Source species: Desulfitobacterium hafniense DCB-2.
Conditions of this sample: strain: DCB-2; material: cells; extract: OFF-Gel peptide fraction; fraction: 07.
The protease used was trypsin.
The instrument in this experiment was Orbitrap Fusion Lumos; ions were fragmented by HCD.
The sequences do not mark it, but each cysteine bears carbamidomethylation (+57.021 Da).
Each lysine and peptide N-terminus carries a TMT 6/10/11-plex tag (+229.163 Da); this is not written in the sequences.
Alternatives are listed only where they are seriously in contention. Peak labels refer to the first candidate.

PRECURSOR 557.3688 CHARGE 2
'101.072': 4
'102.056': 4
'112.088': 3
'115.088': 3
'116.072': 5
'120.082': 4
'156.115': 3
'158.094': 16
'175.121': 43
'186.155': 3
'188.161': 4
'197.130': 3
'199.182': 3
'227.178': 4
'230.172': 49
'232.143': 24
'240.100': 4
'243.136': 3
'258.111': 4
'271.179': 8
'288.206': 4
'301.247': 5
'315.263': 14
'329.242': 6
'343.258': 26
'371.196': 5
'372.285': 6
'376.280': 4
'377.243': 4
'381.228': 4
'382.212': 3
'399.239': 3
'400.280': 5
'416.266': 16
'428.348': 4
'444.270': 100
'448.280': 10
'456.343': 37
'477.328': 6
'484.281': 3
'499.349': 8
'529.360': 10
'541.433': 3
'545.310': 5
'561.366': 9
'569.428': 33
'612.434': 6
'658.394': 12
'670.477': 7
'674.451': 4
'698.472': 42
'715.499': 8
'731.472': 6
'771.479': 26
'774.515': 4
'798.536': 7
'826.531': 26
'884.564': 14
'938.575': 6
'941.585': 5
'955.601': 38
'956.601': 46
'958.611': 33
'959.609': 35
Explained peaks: y1+ +R 175.121; y2+ +L 288.206; y3+ +Q 416.266; y4+ +E 545.310; y5+ +L 658.394; y6+ +L 771.479; b1+ +L 343.258; b2+ +L 456.343; b3+ +L 569.428; b4+ +E 698.472; b5+ +Q 826.531; y1-NH3+ 158.094; y2-NH3+ 271.179; y3-NH3+ 399.239; y6-H2O++ 377.243; a1+ 315.263; a2+ 428.348; a3+ 541.433; a4+ 670.477; a5+ 798.536; int. LEQ 371.196; int. LLEQ 484.281; imm Q 101.072; imm E 102.056; imm R-NH3 112.088; cleaved tag 230.172
Call: LLLEQLR - very high, 99%
Elemental formula: C48[13C]4H93N12[15N]O13 | Theoretical neutral mass: 1112.7120 Da | Explained intensity: 48% | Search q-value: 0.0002 | Protein's organism: Desulfitobacterium hafniense | Measured neutral mass: 1112.723 Da | Order not fixed by the main ion series: none